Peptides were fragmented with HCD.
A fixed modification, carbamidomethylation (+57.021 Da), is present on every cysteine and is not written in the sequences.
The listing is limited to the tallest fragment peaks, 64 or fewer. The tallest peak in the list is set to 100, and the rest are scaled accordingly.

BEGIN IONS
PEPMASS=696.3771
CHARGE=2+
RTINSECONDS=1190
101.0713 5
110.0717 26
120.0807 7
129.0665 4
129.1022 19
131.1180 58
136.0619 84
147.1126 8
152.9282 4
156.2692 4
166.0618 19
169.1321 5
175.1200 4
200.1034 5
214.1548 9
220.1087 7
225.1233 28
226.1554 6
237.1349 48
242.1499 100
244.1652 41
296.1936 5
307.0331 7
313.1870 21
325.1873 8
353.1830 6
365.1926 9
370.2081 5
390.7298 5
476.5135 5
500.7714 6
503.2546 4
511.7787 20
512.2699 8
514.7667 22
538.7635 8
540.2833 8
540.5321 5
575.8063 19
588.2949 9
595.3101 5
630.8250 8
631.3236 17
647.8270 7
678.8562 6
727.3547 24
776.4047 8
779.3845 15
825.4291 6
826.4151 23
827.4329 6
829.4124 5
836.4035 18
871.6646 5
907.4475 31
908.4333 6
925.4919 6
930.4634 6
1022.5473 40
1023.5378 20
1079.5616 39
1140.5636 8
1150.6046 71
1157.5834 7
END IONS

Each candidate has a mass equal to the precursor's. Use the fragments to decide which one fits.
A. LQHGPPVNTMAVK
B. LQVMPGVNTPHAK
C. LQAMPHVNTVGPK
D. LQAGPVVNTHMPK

D.

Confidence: secure, 99%
Ions assigned:
immonium Q 101.0713
immonium H 110.0717
internal-AG 129.0665
y1-H2O 129.1022
y1 147.1126
internal-QA 200.1034
a2 214.1548
b2-NH3 225.1233
y2-H2O 226.1554
b2 242.1499
y2 244.1652
b3 313.1870
internal-AGPV 325.1873
b4-NH3 353.1830
b4 370.2081
y9++ 511.7787
y4 512.2699
y10++ 540.2833
y11++ 575.8063
y12-H2O++ 630.8250
y12-NH3++ 631.3236
y6 727.3547
y8 925.4919
y9 1022.5473
y10 1079.5616
y11 1150.6046